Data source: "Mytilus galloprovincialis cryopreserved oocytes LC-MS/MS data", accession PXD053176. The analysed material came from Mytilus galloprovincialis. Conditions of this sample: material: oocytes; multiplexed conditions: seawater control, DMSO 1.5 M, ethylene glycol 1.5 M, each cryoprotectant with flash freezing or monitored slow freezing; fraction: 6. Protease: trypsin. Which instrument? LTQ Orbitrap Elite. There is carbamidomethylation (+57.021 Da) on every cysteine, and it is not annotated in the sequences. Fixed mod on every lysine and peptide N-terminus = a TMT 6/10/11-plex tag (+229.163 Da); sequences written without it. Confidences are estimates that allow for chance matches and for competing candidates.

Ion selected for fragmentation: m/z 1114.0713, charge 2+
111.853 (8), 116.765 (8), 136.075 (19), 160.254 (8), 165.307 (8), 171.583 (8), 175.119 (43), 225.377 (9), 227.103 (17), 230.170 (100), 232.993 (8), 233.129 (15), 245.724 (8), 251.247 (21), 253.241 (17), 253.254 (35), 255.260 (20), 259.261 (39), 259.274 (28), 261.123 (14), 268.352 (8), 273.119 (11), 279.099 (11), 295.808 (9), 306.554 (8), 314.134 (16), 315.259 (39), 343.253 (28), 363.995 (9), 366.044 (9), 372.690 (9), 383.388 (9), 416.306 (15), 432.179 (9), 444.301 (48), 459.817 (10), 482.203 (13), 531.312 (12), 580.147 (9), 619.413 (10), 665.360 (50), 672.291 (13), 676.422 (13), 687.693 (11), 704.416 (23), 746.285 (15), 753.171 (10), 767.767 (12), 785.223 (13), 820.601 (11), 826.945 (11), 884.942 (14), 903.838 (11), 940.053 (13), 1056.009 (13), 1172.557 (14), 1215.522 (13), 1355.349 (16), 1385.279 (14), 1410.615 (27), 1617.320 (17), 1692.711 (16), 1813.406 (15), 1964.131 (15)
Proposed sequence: LTPYLPESWMDYLVDR
Match probability: 90%
Theoretical neutral mass: 2226.1234 Da
Error: +2.1 ppm
Explained intensity: 37%
Bond coverage: 5 of 15
Taxon: Mytilus galloprovincialis
Interpreted peaks:
111.853 8 unassigned
116.765 8 unassigned
136.075 19 immonium Y
160.254 8 unassigned
165.307 8 unassigned
171.583 8 unassigned
175.119 43 y1
225.377 9 unassigned
227.103 17 unassigned
230.170 100 whole tag
232.993 8 unassigned
233.129 15 unassigned
245.724 8 unassigned
251.247 21 unassigned
253.241 17 unassigned
253.254 35 unassigned
255.260 20 unassigned
259.261 39 unassigned
259.274 28 unassigned
261.123 14 unassigned
268.352 8 unassigned
273.119 11 y2-NH3
279.099 11 unassigned
295.808 9 unassigned
306.554 8 unassigned
314.134 16 int PES
315.259 39 a1
343.253 28 b1
363.995 9 unassigned
366.044 9 unassigned
372.690 9 unassigned
383.388 9 unassigned
416.306 15 a2
432.179 9 unassigned
444.301 48 b2
459.817 10 unassigned
482.203 13 unassigned
531.312 12 unassigned
580.147 9 unassigned
619.413 10 unassigned
665.360 50 y5
672.291 13 unassigned
676.422 13 a4
687.693 11 unassigned
704.416 23 b4
746.285 15 unassigned
753.171 10 unassigned
767.767 12 unassigned
785.223 13 unassigned
820.601 11 unassigned
826.945 11 unassigned
884.942 14 unassigned
903.838 11 unassigned
940.053 13 unassigned
1056.009 13 unassigned
1172.557 14 unassigned
1215.522 13 unassigned
1355.349 16 unassigned
1385.279 14 unassigned
1410.615 27 unassigned
1617.320 17 unassigned
1692.711 16 unassigned
1813.406 15 unassigned
1964.131 15 unassigned